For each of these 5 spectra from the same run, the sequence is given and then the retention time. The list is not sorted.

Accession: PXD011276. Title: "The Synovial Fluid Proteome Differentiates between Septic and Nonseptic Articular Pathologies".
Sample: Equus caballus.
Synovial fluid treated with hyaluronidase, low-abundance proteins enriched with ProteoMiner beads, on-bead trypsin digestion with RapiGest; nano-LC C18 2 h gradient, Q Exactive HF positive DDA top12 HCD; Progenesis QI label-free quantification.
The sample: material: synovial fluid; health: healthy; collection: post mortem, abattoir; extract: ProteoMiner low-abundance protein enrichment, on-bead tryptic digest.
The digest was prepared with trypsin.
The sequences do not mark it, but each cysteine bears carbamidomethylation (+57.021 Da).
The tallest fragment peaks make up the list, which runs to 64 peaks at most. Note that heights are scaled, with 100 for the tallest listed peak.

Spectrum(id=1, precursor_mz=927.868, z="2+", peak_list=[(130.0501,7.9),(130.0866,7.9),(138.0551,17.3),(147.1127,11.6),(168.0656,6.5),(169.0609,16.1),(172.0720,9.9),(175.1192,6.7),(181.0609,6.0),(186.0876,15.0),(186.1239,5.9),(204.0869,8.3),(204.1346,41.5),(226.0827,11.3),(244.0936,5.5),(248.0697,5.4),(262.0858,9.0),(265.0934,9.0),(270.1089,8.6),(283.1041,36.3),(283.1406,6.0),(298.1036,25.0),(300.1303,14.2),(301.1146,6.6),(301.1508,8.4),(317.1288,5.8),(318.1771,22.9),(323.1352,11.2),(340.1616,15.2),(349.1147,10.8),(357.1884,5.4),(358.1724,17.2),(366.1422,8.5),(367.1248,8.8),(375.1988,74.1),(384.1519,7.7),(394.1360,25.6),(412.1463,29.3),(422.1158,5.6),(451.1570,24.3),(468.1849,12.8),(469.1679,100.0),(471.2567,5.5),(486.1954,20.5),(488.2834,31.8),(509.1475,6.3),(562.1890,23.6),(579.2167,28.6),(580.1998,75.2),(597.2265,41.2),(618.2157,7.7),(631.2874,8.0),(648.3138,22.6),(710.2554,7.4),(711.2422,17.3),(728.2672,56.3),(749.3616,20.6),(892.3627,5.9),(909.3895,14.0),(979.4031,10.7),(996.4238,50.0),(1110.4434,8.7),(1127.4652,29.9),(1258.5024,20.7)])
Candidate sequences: {"[-17.0265]-QGENGQMMSCTCLGNGK": "99%"}
Matched peaks:
| m/z | ion |
|---|---|
| 130.09 | y1-NH3 |
| 147.11 | y1 |
| 169.06 | b2 |
| 172.07 | internal-NG |
| 186.09 | internal-GQ |
| 186.12 | y2-H2O |
| 204.13 | y2 |
| 226.08 | internal-EN-H2O |
| 244.09 | internal-EN |
| 248.07 | internal-SC |
| 262.09 | internal-CT |
| 270.11 | a3 |
| 283.10 | internal-GEN-H2O |
| 298.10 | b3 |
| 300.13 | internal-NGQ |
| 301.11 | internal-GEN |
| 301.15 | y3-NH3 |
| 317.13 | internal-GQM |
| 318.18 | y3 |
| 357.19 | y4-H2O |
| 358.17 | y4-NH3 |
| 375.20 | y4 |
| 384.15 | a4 |
| 394.14 | b4-H2O |
| 412.15 | b4 |
| 422.12 | internal-CTC |
| 451.16 | b5-H2O |
| 469.17 | b5 |
| 471.26 | y5-NH3 |
| 488.28 | y5 |
| 509.15 | internal-SCTC |
| 579.22 | b6-H2O |
| 580.20 | b6-NH3 |
| 597.23 | b6 |
| 631.29 | y6-NH3 |
| 648.31 | y6 |
| 710.26 | b7-H2O |
| 711.24 | b7-NH3 |
| 728.27 | b7 |
| 749.36 | y7 |
| 892.36 | y8-NH3 |
| 909.39 | y8 |
| 979.40 | y9-NH3 |
| 996.42 | y9 |
| 1110.44 | y10-NH3 |
| 1127.47 | y10 |
| 1258.50 | y11 |
RT: 38.6 min

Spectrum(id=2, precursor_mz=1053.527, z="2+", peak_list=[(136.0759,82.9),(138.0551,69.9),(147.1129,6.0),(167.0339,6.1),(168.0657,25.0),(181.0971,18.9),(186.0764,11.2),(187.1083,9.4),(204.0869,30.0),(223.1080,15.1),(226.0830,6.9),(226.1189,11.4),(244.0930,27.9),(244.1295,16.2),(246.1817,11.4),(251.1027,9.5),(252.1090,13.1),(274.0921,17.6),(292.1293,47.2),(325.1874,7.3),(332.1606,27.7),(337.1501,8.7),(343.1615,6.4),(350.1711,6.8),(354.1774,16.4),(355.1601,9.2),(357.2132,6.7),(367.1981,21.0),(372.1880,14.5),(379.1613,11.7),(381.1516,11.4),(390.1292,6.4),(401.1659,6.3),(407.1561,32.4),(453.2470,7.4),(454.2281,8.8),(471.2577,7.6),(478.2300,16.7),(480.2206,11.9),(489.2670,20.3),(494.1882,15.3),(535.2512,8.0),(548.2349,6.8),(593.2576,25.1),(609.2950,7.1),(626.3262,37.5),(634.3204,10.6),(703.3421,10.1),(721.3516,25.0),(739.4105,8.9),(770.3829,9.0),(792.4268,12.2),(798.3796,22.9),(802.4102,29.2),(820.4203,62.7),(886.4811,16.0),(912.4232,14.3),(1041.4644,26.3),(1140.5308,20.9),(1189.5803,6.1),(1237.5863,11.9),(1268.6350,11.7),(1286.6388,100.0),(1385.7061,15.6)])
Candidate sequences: {"VSYQDKVPSTDFLHNEVK": "99%"}
Matched peaks:
| m/z | ion |
|---|---|
| 136.08 | Y immonium |
| 147.11 | y1 |
| 187.11 | b2 |
| 223.11 | internal-SY-CO |
| 244.09 | internal-QD |
| 244.13 | internal-DK |
| 246.18 | y2 |
| 251.10 | internal-SY |
| 252.11 | internal-HN |
| 292.13 | internal-YQ |
| 332.16 | b3-H2O |
| 343.16 | internal-NEV |
| 350.17 | b3 |
| 357.21 | y3-H2O |
| 372.19 | internal-QDK |
| 379.16 | internal-SYQ |
| 381.15 | internal-HNE |
| 401.17 | internal-PSTD |
| 407.16 | internal-YQD |
| 471.26 | y4-H2O |
| 478.23 | b4 |
| 480.22 | internal-HNEV |
| 489.27 | y4 |
| 494.19 | internal-SYQD |
| 535.25 | internal-YQDK |
| 548.23 | internal-PSTDF |
| 593.26 | b5 |
| 609.30 | y5-NH3 |
| 626.33 | y5 |
| 703.34 | b6-H2O |
| 721.35 | b6 |
| 739.41 | y6 |
| 792.43 | a7 |
| 802.41 | b7-H2O |
| 820.42 | b7 |
| 886.48 | y7 |
| 1189.58 | y10 |
| 1268.64 | y11-H2O |
| 1286.64 | y11 |
| 1385.71 | y12 |
RT: 35.8 min

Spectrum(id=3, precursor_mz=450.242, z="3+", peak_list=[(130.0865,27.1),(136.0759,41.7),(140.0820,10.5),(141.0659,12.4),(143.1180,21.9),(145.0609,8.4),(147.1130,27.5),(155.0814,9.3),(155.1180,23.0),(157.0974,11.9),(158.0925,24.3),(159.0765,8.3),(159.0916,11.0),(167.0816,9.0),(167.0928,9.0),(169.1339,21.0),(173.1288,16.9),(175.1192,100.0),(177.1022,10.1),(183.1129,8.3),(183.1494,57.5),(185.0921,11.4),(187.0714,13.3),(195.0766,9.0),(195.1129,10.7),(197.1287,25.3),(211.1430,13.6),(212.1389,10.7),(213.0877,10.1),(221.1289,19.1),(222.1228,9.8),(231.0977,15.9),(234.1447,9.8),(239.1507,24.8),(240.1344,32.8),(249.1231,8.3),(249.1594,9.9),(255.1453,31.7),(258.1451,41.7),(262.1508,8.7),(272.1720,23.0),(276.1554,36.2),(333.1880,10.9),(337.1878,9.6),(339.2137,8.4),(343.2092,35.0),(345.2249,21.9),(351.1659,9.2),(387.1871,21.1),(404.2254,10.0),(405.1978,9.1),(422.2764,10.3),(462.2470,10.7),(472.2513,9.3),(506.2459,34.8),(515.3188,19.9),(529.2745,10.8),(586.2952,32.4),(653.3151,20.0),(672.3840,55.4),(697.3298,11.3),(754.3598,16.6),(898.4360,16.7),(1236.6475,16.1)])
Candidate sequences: {"QKPIQTFTEEK": "99%"}
Matched peaks:
| m/z | ion |
|---|---|
| 130.09 | y1-NH3 |
| 147.11 | y1 |
| 239.15 | b2-H2O |
| 240.13 | b2-NH3 |
| 258.15 | y2-H2O |
| 276.16 | y2 |
| 337.19 | b3-NH3 |
| 387.19 | y3-H2O |
| 405.20 | y3 |
| 506.25 | y4 |
| 653.32 | y5 |
| 754.36 | y6 |
RT: 22.4 min

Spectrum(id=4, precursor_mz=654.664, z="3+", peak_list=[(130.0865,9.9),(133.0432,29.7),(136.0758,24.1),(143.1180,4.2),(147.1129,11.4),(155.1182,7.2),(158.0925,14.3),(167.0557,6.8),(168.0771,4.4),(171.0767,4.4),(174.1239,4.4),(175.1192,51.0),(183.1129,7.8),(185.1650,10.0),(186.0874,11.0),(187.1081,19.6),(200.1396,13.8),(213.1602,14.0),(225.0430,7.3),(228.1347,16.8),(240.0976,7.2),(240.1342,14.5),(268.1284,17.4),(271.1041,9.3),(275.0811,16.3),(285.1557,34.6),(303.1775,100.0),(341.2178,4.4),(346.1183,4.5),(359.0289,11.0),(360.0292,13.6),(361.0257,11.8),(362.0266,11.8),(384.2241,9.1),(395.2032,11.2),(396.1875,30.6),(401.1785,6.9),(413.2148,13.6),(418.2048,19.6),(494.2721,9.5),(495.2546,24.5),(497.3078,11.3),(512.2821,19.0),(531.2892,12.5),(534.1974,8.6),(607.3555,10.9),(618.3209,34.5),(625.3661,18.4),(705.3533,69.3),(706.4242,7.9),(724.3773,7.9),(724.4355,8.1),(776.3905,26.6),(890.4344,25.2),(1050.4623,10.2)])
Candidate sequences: {"QGVQVLVSTCNASSLDGAR": "99%"}
Matched peaks:
| m/z | ion |
|---|---|
| 133.04 | C(cam) immonium |
| 158.09 | a2 |
| 168.08 | b2-H2O |
| 175.12 | y1 |
| 185.17 | internal-VL-CO |
| 186.09 | b2 |
| 187.11 | internal-VS |
| 200.14 | internal-VQ-CO |
| 213.16 | internal-VL |
| 228.13 | internal-VQ |
| 268.13 | b3-NH3 |
| 275.08 | internal-CN |
| 285.16 | b3 |
| 303.18 | y3 |
| 341.22 | internal-QVL |
| 346.12 | internal-CNA |
| 384.22 | internal-GVQV |
| 395.20 | b4-H2O |
| 396.19 | b4-NH3 |
| 401.18 | y4-NH3 |
| 413.21 | b4 |
| 418.20 | y4 |
| 494.27 | b5-H2O |
| 495.25 | b5-NH3 |
| 512.28 | b5 |
| 531.29 | y5 |
| 607.36 | b6-H2O |
| 618.32 | y6 |
| 625.37 | b6 |
| 705.35 | y7 |
| 706.42 | b7-H2O |
| 724.44 | b7 |
| 776.39 | y8 |
| 890.43 | y9 |
| 1050.46 | y10 |
RT: 40.6 min

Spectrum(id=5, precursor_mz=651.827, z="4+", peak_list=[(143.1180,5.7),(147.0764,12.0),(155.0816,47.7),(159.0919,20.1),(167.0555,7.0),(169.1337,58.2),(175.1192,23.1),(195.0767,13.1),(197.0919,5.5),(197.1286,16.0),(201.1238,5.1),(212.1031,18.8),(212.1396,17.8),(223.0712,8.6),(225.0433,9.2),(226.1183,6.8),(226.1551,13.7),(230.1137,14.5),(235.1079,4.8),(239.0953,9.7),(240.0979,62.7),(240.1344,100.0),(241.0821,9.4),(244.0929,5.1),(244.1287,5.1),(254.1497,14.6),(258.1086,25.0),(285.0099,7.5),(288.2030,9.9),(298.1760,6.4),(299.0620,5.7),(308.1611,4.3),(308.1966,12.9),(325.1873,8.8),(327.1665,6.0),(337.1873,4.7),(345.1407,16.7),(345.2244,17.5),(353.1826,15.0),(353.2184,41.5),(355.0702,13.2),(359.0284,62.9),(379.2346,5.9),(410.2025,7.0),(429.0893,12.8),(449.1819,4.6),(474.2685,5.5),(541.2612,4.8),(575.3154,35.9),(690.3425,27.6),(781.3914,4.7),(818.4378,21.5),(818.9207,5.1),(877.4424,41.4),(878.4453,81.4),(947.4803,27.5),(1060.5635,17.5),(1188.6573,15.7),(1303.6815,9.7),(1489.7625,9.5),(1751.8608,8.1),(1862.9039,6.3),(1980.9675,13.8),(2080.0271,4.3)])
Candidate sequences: {"EQLGPVTQDFWDKLEKDTEGLR": "99%"}
Matched peaks:
| m/z | ion |
|---|---|
| 159.09 | W immonium |
| 175.12 | y1 |
| 230.11 | a2 |
| 240.10 | b2-H2O |
| 241.08 | b2-NH3 |
| 254.15 | internal-GPV |
| 258.11 | b2 |
| 288.20 | y2 |
| 298.18 | internal-PVT |
| 345.14 | internal-TQD |
| 345.22 | y3 |
| 353.18 | b3-H2O |
| 410.20 | b4-H2O |
| 449.18 | internal-DFW |
| 474.27 | y4 |
| 541.26 | internal-PVTQD |
| 575.32 | y5 |
| 690.34 | y6 |
| 818.44 | y7 |
| 818.92 | y13^2 |
| 947.48 | y8 |
| 1060.56 | y9 |
| 1188.66 | y10 |
| 1303.68 | y11 |
| 1489.76 | y12 |
| 1751.86 | y14 |
| 1862.90 | y15-NH3 |
| 1980.97 | y16 |
| 2080.03 | y17 |
RT: 58.4 min